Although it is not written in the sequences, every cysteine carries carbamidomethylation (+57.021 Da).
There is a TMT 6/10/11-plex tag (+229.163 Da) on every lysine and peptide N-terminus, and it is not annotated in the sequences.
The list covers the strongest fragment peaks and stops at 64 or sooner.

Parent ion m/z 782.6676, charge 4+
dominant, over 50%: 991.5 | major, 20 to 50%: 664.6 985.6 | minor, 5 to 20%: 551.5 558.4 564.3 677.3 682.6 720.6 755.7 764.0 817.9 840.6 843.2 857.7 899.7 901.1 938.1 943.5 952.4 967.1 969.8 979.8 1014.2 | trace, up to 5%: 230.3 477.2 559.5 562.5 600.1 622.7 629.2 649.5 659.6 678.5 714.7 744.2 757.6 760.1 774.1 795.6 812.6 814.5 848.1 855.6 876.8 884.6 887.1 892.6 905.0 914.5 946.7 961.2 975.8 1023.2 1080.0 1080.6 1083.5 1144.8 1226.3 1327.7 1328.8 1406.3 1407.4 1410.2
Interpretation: SCSIYENCSIKPEKGEGINVR
Conf.: secure, 99%
Runners-up: n/a
Mods: only the fixed ones
Share of listed intensity explained: 47%
Species: Saccharomyces cerevisiae
Residues whose order the peaks leave open: S1-C2, P12-E13, K14-E16, G17-V20
Interpreted peaks:
477.2 → b2
551.5 → y8++
558.4 → y5
559.5 → y5 isotope
562.5 → y11+++
564.3 → b3
664.6 → y10++
677.3 → b4
678.5 → b4 isotope
720.6 → y15+++
840.6 → b5
843.2 → y11++
857.7 → b16+++
899.7 → y12++
901.1 → b11++
943.5 → y13++
952.4 → b19+++ or b6-NH3
985.6 → b20+++
1023.2 → y14++
1083.5 → b7
1144.8 → y16++
1226.3 → y17++
1327.7 → y10
1328.8 → y10 isotope

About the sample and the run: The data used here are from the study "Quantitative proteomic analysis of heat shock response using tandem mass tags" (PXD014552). The sample was prepared from Saccharomyces cerevisiae. Fragment tolerance: 0.5 m/z.